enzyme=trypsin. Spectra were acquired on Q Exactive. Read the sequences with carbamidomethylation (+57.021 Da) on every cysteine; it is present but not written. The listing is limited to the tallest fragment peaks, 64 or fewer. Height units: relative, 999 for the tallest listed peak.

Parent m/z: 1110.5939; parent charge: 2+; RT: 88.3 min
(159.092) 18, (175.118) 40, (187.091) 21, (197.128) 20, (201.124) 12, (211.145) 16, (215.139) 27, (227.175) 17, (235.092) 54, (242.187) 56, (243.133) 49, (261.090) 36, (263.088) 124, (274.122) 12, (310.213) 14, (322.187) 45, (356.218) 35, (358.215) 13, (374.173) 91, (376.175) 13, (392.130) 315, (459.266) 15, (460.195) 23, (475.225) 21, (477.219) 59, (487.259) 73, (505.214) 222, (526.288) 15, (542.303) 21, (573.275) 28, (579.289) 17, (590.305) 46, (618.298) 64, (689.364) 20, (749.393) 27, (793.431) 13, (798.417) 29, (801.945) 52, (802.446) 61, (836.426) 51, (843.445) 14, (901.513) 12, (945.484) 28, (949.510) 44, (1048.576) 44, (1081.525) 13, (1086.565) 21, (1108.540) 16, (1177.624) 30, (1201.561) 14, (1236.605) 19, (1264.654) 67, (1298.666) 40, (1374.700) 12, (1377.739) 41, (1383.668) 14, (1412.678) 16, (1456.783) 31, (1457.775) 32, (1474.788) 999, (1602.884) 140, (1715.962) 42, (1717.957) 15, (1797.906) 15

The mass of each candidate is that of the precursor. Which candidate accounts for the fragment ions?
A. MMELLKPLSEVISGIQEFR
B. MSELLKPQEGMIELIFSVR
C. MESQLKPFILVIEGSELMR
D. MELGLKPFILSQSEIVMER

A, sequence MMELLKPLSEVISGIQEFR.

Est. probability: 0.99
Peak identities: 175.118 [y1+] | 201.124 [internal LS] | 211.145 [internal PL] | 215.139 [internal EL-CO] | 227.175 [internal LL] | 235.092 [a2+] | 242.187 [internal LK] | 243.133 [internal EL] | 261.090 [internal ME] | 263.088 [b2+] | 322.187 [y2+] | 356.218 [internal ELL] | 374.173 [internal MEL] | 392.130 [b3+] | 477.219 [a4+] | 487.259 [internal MELL] | 505.214 [b4+] | 526.288 [internal PLSEV] | 579.289 [y4+] | 590.305 [a5+] | 618.298 [b5+] | 689.364 [y12++] | 749.393 [y6+] | 793.431 [y14-NH3++] | 801.945 [y14++] | 802.446 [y14++ 13C] | 836.426 [y7+] | 843.445 [b7+] | 949.510 [y8+] | 1048.576 [y9+] | 1177.624 [y10+] | 1264.654 [y11+] | 1377.739 [y12+] | 1456.783 [y13-H2O+] | 1457.775 [y13-NH3+] | 1474.788 [y13+] | 1602.884 [y14+] | 1715.962 [y15+]